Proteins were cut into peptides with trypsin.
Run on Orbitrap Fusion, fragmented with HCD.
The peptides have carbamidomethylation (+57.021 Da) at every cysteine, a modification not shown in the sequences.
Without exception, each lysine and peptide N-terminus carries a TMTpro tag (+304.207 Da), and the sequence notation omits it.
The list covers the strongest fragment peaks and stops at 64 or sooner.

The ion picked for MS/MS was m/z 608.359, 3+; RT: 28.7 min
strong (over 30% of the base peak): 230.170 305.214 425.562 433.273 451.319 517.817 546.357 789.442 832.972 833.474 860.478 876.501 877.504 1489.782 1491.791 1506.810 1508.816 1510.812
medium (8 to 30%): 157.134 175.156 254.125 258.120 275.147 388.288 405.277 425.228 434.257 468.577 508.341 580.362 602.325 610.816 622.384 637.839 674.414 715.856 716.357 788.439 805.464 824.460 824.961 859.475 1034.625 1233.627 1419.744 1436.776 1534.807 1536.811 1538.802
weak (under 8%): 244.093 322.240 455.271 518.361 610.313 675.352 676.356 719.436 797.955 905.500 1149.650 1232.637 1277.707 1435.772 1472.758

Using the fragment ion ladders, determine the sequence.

With a charge of 3+, the precursor at m/z 608.359 amounts to 1822.055 Da as a neutral molecule.

Take water plus a proton (19.018) as the start and read the y series from the C-terminus:
y1 451.319: +432.301 = K(+304.21)
y2 580.362: +129.043 = E
y? 1034.625: +454.263 = unidentified residues
y? 1149.650: +115.025 = D
y? 1277.707: +128.057 = Q
From the final y ion to the full peptide (MH+): 545.36 = a gap that fits L/I + Q, after taking off the terminal +304.21 (order open)

The b series is read from the N-terminus and starts from a proton (1.007):
b1 433.273: +432.266 = Q with the terminal +304.21
b2 546.357: +113.084 = L/I
b3 674.414: +128.057 = Q
b4 789.442: +115.028 = D
b5 860.478: +71.036 = A

Joining the ladders at b 860.478 and y 580.362: 383.23 = unidentified residues

That gives QLQDA[383.23 Da]EK; these steps do not settle the rest. L = Leu or Ile.

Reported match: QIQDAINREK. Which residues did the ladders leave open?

The gap of 383.23 is INR, calculated 383.228.
Total: 1822.056 Da calculated, 1822.055 Da from the precursor.

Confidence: very strong
Annotated peaks: 305.21 [tag ion], 405.28 [a1], 433.27 [b1], 451.32 [y1], 455.27 [int AINR], 517.82 [y6^2+], 518.36 [a2], 546.36 [b2], 580.36 [y2], 674.41 [b3], 719.44 [y3-NH3], 789.44 [b4], 833.47 [y4-NH3], 860.48 [b5], 1034.63 [y6], 1149.65 [y7], 1277.71 [y8]